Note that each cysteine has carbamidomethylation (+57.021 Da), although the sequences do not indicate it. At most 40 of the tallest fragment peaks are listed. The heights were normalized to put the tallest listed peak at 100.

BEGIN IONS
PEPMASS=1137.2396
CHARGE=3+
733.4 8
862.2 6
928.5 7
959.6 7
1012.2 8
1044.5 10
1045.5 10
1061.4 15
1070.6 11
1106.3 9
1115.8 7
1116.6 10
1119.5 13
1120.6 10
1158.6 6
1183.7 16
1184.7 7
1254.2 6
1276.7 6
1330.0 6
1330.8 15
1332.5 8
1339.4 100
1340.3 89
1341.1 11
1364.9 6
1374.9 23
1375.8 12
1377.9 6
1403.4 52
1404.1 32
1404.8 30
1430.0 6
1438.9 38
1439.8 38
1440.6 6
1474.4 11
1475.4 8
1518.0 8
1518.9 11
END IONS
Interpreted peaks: y(8) at 928.5 | y(21)++ at 1183.7 | y(24)++ +PVD at 1339.4 | y(25)++ +A at 1374.9 | y(26)++ +G at 1403.4 | y(27)++ +A at 1438.9 | y(28)++ +A at 1474.4 | y(29)++ +S at 1518.0 | y(29)+++ at 1012.2 | y(30)+++ +F at 1061.4 | b(8) at 733.4 | b(11) +PVD at 1044.5
Call: DIFSAAGAPVDWEDVDVTPVKGPDGNFRLPPK
Match probability: 0.90
PTMs: none | Monoisotopic mass: 3408.6990 Da | Error: -0.6 ppm | Share of listed intensity explained: 43% | Bonds covered: 9 of 31 | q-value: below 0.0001 | Stretches of unproven order: D1-I2, P9-D11, W12-D24, G25-K32

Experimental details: The sample is from Magallana gigas. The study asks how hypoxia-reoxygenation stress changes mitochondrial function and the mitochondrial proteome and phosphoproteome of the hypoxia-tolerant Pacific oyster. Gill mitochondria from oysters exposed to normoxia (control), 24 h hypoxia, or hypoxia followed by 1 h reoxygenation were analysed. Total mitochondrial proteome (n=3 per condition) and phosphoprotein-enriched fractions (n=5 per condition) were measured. Sample details: material: gill mitochondria; extract: phosphoprotein-enriched mitochondrial proteins. Digestion: trypsin. Fragments were measured at unit resolution, so match them within 0.5 m/z.